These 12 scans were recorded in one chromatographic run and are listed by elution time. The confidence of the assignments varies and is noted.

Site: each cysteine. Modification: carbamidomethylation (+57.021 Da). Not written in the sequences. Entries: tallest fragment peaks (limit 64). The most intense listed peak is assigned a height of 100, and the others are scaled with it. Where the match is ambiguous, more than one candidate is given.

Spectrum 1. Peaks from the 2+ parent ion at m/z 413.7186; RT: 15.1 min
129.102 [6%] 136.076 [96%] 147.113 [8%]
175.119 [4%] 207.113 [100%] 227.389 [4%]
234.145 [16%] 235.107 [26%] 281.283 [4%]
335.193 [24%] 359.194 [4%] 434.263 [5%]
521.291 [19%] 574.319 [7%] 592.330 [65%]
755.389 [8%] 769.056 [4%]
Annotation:
ion	m/z
y1+	147.113
y2+	234.145
y3+	335.193
y4+	434.263
y5+	521.291
y6+	592.330
y7+	755.389
b2+	235.107
y1-H2O+	129.102
y6-H2O+	574.319
a2+	207.113
internal ASVT	359.194
Imm-Y	136.076
Interpretation: AYASVTSK, 99%
Share of listed intensity explained: 96%
Cleavages seen: 7 of 7

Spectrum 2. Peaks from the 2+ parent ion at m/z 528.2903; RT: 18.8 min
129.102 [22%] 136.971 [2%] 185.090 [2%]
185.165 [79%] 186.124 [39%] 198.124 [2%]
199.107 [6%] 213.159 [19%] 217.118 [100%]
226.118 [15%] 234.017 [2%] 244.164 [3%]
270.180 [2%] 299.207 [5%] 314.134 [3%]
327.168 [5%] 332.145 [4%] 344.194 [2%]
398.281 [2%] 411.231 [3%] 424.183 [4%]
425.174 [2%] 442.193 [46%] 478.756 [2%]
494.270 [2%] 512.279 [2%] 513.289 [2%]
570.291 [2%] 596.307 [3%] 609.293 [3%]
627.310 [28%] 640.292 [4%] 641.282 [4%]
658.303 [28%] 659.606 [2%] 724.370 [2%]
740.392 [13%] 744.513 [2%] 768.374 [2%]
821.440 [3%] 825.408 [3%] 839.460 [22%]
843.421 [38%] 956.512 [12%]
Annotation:
ion	m/z
y2+	217.118
y3+	332.145
y6+	658.303
y8+	843.421
y9+	956.512
y9++	478.756
b2+	213.159
b3+	270.180
b8+	839.460
y2-H2O+	199.107
y3-H2O+	314.134
y6-H2O+	640.292
y6-NH3+	641.282
y8-H2O+	825.408
b8-H2O++	411.231
a2+	185.165
internal GK	186.124
internal PQ-CO	198.124
internal PQ	226.118
internal LGK	299.207
internal PQT	327.168
internal PQTD	442.193
Interpretation: VLGKPQTDPT, 99%
Share of listed intensity explained: 81%
Cleavages seen: 6 of 9
Protein match: cAMP-activated global transcriptional regulator CRP (crp, P0ACK0)
Residues: 2-11
Taxon: Escherichia coli

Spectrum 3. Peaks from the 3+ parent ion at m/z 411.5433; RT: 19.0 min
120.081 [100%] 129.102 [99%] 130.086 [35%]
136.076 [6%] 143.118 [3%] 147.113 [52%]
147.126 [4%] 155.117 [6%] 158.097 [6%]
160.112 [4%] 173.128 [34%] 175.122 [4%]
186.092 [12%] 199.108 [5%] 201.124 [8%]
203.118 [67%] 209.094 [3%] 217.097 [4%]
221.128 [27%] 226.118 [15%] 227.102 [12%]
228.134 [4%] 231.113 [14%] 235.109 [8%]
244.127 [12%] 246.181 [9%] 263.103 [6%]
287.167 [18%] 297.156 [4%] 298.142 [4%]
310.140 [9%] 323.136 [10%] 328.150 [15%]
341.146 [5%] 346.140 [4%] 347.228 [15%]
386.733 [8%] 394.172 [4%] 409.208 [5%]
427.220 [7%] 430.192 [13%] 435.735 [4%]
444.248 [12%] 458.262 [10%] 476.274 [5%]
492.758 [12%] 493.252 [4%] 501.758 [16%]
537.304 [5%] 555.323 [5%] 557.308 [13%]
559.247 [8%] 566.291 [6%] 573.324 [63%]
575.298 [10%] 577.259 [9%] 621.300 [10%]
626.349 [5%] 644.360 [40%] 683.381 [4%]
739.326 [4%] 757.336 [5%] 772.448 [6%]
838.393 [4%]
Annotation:
ion	m/z
y1+	147.113
y2+	246.181
y3+	347.228
y4+	476.274
y5+	573.324
y5++	287.167
y6+	644.360
y7+	772.448
y7++	386.733
y8++	444.248
y9++	501.758
y10++	575.298
b2+	231.113
b3+	346.140
y1-H2O+	129.102
y1-NH3+	130.086
y4-H2O+	458.262
y5-H2O+	555.323
y6-H2O+	626.349
y8-NH3++	435.735
y9-H2O++	492.758
y9-NH3++	493.252
y10-H2O++	566.291
a2+	203.118
internal TV-CO	173.128
internal PE-CO	199.108
internal TV	201.124
internal PE	227.102
internal FD-CO	235.109
internal DK	244.127
internal FD	263.103
internal APE	298.142
internal PET-H2O	310.140
internal PET	328.150
internal PETV	427.220
internal DDKA	430.192
Imm-F	120.081
Interpretation: T[-18.0106]FDDKAPETVK, 85%
Share of listed intensity explained: 80%
Cleavages seen: 10 of 10
Protein match: Peptidyl-prolyl cis-trans isomerase B (ppiB, P23869)
Residues: 15-25
Taxon: Escherichia coli

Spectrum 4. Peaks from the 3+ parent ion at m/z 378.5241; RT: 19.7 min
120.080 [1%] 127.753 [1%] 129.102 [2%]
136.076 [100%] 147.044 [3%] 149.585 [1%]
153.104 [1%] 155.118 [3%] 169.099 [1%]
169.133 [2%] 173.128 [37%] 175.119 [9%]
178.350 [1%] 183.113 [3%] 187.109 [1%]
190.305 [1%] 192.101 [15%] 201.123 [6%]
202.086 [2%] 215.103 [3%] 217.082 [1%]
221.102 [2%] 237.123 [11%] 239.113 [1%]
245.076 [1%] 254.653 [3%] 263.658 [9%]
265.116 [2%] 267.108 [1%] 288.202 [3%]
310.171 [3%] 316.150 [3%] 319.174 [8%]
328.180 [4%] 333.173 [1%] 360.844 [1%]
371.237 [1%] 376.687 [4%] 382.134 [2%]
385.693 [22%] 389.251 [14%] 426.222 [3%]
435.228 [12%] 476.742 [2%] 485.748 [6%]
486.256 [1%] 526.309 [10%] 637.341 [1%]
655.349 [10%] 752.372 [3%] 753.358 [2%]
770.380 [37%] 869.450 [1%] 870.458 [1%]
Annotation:
ion	m/z
y1+	175.119
y2+	288.202
y3+	389.251
y4+	526.309
y4++	263.658
y5+	655.349
y5++	328.180
y6+	770.380
y6++	385.693
y7+	869.450
y7++	435.228
y8++	485.748
b2+	265.116
y3-H2O+	371.237
y4-H2O++	254.653
y5-H2O+	637.341
y5-H2O++	319.174
y6-H2O+	752.372
y6-NH3+	753.358
y6-H2O++	376.687
y7-H2O++	426.222
y8-H2O++	476.742
a2+	237.123
internal TV-CO	173.128
internal TV-H2O	183.113
internal VD-CO	187.109
internal TV	201.123
internal VD	215.103
internal DE-CO	217.082
internal HT-H2O	221.102
internal HT	239.113
internal DE	245.076
internal EH	267.108
internal TVD	316.150
internal DEH	382.134
Imm-Y	136.076
Interpretation: YTVDEHTIR, 99%
Share of listed intensity explained: 88%
Cleavages seen: 8 of 8
Protein match: Bifunctional uridylyltransferase/uridylyl-removing enzyme (glnD, Q8X8Y6)
Residues: 466-474
Taxon: Escherichia coli

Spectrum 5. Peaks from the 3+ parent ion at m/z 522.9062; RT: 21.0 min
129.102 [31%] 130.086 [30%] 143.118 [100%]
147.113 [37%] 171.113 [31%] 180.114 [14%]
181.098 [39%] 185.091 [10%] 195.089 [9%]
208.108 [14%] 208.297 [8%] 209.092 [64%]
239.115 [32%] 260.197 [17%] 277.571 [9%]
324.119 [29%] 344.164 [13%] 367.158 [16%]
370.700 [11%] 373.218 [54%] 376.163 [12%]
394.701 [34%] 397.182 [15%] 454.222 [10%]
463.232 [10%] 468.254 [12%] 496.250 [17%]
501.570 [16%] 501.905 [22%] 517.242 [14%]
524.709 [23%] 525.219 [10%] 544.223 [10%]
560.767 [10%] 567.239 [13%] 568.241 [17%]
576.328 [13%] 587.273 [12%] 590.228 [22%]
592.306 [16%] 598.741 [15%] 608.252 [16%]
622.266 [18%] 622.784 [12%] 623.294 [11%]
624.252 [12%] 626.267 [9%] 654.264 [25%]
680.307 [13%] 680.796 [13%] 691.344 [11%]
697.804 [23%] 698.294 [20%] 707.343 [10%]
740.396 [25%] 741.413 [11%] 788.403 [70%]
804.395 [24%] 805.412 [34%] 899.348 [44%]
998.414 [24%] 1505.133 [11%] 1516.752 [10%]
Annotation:
ion	m/z
y1+	147.113
y2+	260.197
y5+	576.328
y6+	691.344
y7+	788.403
y7++	394.701
y8++	463.232
y10++	587.273
y11++	622.784
b10++	524.709
b11++	590.228
b12++	654.264
y1-H2O+	129.102
y1-NH3+	130.086
y8-H2O++	454.222
b2-H2O+	208.108
b2-NH3+	209.092
b4-H2O+	376.163
b6-H2O+	624.252
p-CH4SO+++	501.570
p-CH4SO+++ M+1	501.905
Interpretation: QPD[-18.0106]AM[+15.9949]THPDGMQIK, 70%

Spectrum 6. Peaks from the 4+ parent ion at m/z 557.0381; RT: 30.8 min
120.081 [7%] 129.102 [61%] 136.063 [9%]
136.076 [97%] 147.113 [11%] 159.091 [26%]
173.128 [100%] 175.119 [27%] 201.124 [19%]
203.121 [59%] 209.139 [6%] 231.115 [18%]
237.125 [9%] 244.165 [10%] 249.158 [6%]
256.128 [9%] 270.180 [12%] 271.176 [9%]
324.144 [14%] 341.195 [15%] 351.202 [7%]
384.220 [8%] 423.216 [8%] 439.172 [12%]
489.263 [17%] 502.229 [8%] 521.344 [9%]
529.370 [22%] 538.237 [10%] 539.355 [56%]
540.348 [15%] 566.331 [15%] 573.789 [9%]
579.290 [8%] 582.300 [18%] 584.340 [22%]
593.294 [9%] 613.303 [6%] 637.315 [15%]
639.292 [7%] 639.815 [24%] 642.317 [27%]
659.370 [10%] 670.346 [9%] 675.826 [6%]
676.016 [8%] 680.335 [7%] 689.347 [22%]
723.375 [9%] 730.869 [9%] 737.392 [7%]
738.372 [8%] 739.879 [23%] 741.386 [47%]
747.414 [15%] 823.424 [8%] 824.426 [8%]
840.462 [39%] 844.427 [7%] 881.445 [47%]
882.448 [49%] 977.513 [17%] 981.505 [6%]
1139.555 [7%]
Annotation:
ion	m/z
y1+	147.113
y3+	341.195
y6+	642.317
y7+	741.386
y8+	840.462
y9+	977.513
y9++	489.263
y10++	582.300
y11++	639.815
y12++	689.347
y13++	739.879
b2+	201.124
b6+	584.340
b7+	747.414
y1-H2O+	129.102
y7-H2O+	723.375
y8-NH3+	823.424
y10-NH3++	573.789
y12-H2O++	680.335
y13-H2O++	730.869
b6-H2O+	566.331
a2+	173.128
internal PGT	256.128
internal WH	324.144
internal WHV	423.216
internal DWH	439.172
internal TVDW	502.229
internal VDWH	538.237
Imm-Y	136.076
Imm-W	159.091
y8-NH3+ M+1	824.426
Interpretation: SLKPGTYTVDWHVVSVDGHK, 99%
Share of listed intensity explained: 59%
Cleavages seen: 12 of 19
Protein match: Protein YobA (yobA, P0AA57)
Residues: 95-114
Taxon: Escherichia coli

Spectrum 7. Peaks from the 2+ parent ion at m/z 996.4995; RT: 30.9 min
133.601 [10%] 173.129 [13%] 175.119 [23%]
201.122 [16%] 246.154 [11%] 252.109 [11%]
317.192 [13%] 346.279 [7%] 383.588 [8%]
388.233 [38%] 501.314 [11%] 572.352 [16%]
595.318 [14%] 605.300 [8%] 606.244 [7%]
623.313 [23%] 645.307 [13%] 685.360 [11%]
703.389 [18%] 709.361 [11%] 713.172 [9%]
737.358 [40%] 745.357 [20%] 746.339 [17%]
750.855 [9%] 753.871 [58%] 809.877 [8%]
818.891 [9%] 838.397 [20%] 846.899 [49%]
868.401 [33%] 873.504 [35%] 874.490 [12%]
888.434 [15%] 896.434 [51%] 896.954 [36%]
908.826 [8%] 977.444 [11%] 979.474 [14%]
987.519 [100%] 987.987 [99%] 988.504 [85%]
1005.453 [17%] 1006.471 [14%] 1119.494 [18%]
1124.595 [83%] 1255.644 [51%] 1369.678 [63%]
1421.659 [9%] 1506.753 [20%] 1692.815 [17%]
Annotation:
ion	m/z
y1+	175.119
y2+	246.154
y3+	317.192
y4+	388.233
y5+	501.314
y6+	572.352
y7+	703.389
y9+	873.504
y11+	1124.595
y12+	1255.644
y13+	1369.678
y14+	1506.753
y14++	753.871
y16+	1692.815
y16++	846.899
y17++	896.434
b2+	201.122
b6+	623.313
b7+	737.358
b8+	868.401
b9+	1005.453
b10+	1119.494
b12++	645.307
b14++	746.339
b16++	838.397
y14-NH3++	745.357
y15-NH3++	809.877
b6-H2O+	605.300
a2+	173.129
a6+	595.318
a7+	709.361
p-NH3++	987.987
internal HN	252.109
Interpretation: SLVGEHNMHNGLMAIAAAR, 99%
Share of listed intensity explained: 71%
Cleavages seen: 15 of 18
Protein match: UDP-N-acetylmuramate--L-alanyl-gamma-D-glutamyl-meso-2,6-diaminoheptandioate ligase (mpl, P37773)
Residues: 274-292
Taxon: Escherichia coli

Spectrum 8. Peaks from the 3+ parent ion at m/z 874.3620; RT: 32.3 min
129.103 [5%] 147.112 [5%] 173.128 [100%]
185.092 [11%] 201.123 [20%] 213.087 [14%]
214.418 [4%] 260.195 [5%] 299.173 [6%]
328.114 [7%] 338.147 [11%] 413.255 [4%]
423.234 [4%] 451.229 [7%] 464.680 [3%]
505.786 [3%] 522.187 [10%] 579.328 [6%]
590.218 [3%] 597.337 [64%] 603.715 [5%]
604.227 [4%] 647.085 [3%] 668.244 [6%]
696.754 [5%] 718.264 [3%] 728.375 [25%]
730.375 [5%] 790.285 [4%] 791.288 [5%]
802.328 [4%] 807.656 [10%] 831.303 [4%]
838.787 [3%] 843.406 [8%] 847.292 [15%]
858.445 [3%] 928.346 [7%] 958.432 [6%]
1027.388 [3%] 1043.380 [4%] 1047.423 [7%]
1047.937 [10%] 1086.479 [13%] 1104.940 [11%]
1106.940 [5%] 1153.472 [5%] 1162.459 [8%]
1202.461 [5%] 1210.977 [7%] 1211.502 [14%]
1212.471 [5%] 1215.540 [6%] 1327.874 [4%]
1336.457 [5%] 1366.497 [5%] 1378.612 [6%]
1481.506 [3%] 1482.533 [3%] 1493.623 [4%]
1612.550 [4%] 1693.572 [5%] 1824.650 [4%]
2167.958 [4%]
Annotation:
ion	m/z
y1+	147.112
y2+	260.195
y3+	413.255
y5+	597.337
y5++	299.173
y6+	728.375
y7+	843.406
y8+	958.432
y10+	1086.479
y11+	1215.540
y12+	1378.612
y13+	1493.623
y18++	1047.937
y20++	1162.459
y21++	1210.977
y21+++	807.656
b2+	201.123
b20++	1104.940
y1-H2O+	129.103
y5-H2O+	579.328
y20-H2O++	1153.472
y21-NH3++	1202.461
a2+	173.128
internal PS	185.092
internal PD	213.087
internal PSH[+15.9949]	338.147
internal PSH[+15.9949]I	451.229
Interpretation: TVPDNGN[+0.9840]YEHDYEGADDMPSH[+15.9949]IK, 65%; else TVPDN[+0.9840]GNYEHDYEGADDM[+15.9949]PSHIK, 20%; else TVPDNGN[+0.9840]YEHDYEGADDMP[+15.9949]SHIK, 10%
Protein match: UPF0047 protein YjbQ (yjbQ, P0AF49)
Residues: 70-92
Taxon: Escherichia coli

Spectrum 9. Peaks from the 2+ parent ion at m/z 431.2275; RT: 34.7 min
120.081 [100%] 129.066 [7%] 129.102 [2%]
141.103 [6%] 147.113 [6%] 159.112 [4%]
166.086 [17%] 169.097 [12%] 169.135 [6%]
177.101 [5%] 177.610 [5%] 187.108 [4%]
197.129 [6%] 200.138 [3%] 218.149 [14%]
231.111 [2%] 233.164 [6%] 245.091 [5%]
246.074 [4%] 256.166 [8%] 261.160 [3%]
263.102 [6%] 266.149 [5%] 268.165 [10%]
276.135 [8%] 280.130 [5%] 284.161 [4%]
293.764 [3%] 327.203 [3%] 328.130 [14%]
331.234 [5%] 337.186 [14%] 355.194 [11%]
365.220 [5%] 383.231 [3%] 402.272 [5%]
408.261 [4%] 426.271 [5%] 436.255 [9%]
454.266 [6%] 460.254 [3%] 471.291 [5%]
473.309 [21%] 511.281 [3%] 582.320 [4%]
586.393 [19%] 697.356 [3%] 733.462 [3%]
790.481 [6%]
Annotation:
ion	m/z
y1+	166.086
y2+	280.130
b2+	169.097
b3+	268.165
b4+	355.194
b5+	454.266
b6+	582.320
y2-NH3+	263.102
b4-H2O+	337.186
b5-H2O+	436.255
a2+	141.103
a4+	327.203
a5+	426.271
internal VS-CO	159.112
internal PV-CO	169.135
internal VS	187.108
internal PV	197.129
internal PVS-H2O	266.149
internal PVS	284.161
internal PVSV	383.231
Imm-F	120.081
Interpretation: APVSVQNF, 99%
Share of listed intensity explained: 57%
Cleavages seen: 6 of 7
Protein match: Peptidyl-prolyl cis-trans isomerase A (ppiA, P0AFL5)
Residues: 49-56
Taxon: Escherichia coli

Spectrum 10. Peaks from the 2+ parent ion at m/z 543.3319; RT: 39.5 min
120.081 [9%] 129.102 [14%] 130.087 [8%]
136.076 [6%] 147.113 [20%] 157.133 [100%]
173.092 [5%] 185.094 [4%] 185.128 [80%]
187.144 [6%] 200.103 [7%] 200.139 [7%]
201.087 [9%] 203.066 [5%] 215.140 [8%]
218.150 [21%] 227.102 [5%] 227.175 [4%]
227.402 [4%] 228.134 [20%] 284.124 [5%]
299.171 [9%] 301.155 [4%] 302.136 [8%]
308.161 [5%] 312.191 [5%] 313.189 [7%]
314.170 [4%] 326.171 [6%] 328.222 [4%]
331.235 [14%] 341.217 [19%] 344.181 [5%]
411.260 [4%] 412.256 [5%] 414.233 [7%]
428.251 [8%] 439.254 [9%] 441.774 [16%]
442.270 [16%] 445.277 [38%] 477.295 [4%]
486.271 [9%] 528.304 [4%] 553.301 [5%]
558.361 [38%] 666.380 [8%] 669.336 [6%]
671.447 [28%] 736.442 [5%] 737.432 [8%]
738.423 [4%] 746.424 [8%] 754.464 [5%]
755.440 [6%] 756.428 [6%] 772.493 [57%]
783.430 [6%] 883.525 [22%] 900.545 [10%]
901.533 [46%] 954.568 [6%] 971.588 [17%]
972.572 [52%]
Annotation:
ion	m/z
y1+	147.113
y2+	218.150
y3+	331.235
y4+	445.277
y5+	558.361
y6+	671.447
y7+	772.493
y8+	901.533
y9+	972.572
b2+	185.128
b3+	314.170
b5+	528.304
y1-H2O+	129.102
y1-NH3+	130.087
y2-H2O+	200.139
y4-NH3+	428.251
y8-H2O+	883.525
y8-H2O++	442.270
y9-H2O+	954.568
a2+	157.133
internal AQ[+0.9840]-CO	173.092
internal TL-CO	187.144
internal AQ[+0.9840]	201.087
internal TL	215.140
internal LL	227.175
internal LN	228.134
internal AQ[+0.9840]T-H2O	284.124
internal NLA	299.171
internal AQ[+0.9840]T	302.136
internal Q[+0.9840]TL-H2O	326.171
internal TLL	328.222
internal LLN	341.217
internal Q[+0.9840]TL	344.181
internal LNLA	412.256
Interpretation: IAQ[+0.9840]TLLNLAK, 99%
Share of listed intensity explained: 78%
Cleavages seen: 9 of 9
Protein match: cAMP-activated global transcriptional regulator CRP (crp, P0ACK0)
Residues: 144-153
Taxon: Escherichia coli

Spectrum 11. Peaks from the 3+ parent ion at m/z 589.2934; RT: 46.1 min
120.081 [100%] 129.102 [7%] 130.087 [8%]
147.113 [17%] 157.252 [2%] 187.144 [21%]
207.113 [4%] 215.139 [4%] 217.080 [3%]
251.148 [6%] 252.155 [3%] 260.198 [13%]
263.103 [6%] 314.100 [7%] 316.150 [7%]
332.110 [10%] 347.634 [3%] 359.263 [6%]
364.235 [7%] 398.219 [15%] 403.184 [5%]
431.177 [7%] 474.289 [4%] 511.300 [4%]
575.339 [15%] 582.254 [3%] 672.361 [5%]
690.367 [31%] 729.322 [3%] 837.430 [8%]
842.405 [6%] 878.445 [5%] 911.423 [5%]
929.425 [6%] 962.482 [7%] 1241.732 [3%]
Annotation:
ion	m/z
y1+	147.113
y2+	260.198
y3+	359.263
y4+	474.289
y5+	575.339
y6+	690.367
y7+	837.430
b3+	364.235
b4+	511.300
b7+	842.405
b8+	929.425
y1-H2O+	129.102
y1-NH3+	130.087
y6-H2O+	672.361
b8-H2O+	911.423
internal TD	217.080
internal IH	251.148
internal FD	263.103
internal TDD-H2O	314.100
internal TDV	316.150
internal TDD	332.110
internal IHF	398.219
internal DTDV	431.177
Imm-F	120.081
Interpretation: IIHFTDDSFDTDVLK, 75%

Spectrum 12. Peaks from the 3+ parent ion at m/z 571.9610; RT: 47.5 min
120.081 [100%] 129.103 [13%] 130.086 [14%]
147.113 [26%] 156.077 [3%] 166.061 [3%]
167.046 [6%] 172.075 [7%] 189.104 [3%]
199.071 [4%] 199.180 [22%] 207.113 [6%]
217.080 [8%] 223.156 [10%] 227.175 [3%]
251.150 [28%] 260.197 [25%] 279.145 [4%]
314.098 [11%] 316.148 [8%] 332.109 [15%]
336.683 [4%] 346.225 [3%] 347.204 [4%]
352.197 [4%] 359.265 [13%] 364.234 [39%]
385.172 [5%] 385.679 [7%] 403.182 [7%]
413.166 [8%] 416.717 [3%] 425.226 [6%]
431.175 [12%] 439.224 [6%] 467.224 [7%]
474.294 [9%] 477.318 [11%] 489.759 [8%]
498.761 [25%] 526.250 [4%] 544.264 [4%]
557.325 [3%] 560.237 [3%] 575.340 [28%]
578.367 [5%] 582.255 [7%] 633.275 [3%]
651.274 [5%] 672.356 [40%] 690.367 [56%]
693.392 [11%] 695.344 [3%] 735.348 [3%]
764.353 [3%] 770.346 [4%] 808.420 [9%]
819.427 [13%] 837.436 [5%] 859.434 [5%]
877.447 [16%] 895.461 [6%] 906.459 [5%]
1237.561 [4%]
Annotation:
ion	m/z
y1+	147.113
y2+	260.197
y3+	359.265
y4+	474.294
y5+	575.340
y6+	690.367
y7+	837.436
y8+	906.459
y11+	1237.561
b2+	227.175
b3+	364.234
b4+	477.318
b5+	578.367
b6+	693.392
b6++	347.204
b7+	808.420
b8+	877.447
b8++	439.224
y1-H2O+	129.103
y1-NH3+	130.086
y5-H2O+	557.325
y6-H2O+	672.356
y6-H2O++	336.683
y7-H2O+	819.427
y13-H2O++	735.348
b3-H2O+	346.225
b8-H2O+	859.434
a2+	199.180
internal TD-H2O	199.071
internal TD	217.080
internal IH-CO	223.156
internal IH	251.150
internal TDD-H2O	314.098
internal TDV	316.148
internal TDD	332.109
internal HLT	352.197
internal DTDV	431.175
internal HLTD	467.224
Imm-F	120.081
Interpretation: IIHLTDDS[-18.0106]FDTDVLK, 85%
Share of listed intensity explained: 80%
Cleavages seen: 13 of 14
Protein match: Thioredoxin 1 (trxA, P0AA27)
Residues: 5-19
Taxon: Escherichia coli

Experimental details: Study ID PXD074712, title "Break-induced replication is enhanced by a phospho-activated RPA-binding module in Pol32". Organisms in this study: Escherichia coli and Saccharomyces cerevisiae. Peptides were generated by digestion with trypsin. Peptides were fragmented with HCD and the spectra were recorded on Orbitrap Exploris 480.